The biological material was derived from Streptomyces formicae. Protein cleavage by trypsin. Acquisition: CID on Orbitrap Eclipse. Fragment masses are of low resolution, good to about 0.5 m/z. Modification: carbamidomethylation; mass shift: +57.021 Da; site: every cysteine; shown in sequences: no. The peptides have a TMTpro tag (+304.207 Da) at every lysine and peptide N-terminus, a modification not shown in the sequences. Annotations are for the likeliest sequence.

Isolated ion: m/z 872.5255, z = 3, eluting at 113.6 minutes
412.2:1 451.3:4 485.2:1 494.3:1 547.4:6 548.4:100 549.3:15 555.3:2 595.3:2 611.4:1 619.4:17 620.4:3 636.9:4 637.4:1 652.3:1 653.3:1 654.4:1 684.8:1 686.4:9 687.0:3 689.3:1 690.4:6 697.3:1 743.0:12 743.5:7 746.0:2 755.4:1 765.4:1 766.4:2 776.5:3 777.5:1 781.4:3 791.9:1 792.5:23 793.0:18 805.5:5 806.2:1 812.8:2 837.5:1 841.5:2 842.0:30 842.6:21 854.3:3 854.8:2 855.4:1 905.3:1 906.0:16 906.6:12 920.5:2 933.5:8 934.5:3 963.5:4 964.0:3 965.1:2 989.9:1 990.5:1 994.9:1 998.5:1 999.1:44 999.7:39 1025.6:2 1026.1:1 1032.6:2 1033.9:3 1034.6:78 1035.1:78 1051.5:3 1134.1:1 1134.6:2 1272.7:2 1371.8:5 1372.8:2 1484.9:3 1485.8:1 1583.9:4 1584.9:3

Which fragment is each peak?
451.3 (y1+), 548.4 (y2+), 619.4 (y3+), 690.4 (y4+), 805.5 (y5+), 933.5 (y7+), 1272.7 (b10+), 636.9 (b10++), 1371.8 (b11+), 686.4 (b11++), 1484.9 (b12+), 743.0 (b12++), 1583.9 (b13+), 792.5 (b13++), 842.0 (b14++), 906.0 (b16++), 963.5 (b17++), 999.1 (b18++), 1034.6 (b19++), 549.3 (y2+ M+1), 620.4 (y3+ M+1), 1372.8 (b11+ M+1), 1485.8 (b12+ M+1), 1584.9 (b13+ M+1)

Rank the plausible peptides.
1) AQILSGLADVVLVVGADAAPK (0.99)

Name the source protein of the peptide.
Putative nonspecific lipid-transfer protein (KY5_1127, A0A291Q3T1), residues 96 to 116.

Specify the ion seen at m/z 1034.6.
m/z 1034.6 is due to b19++, that is, the first 19 residues (AQILSGLADVVLVVGADAA), charge 2+.

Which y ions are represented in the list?
y1, y2, y3, y4, y5 and y7.

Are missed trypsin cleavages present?
There are none.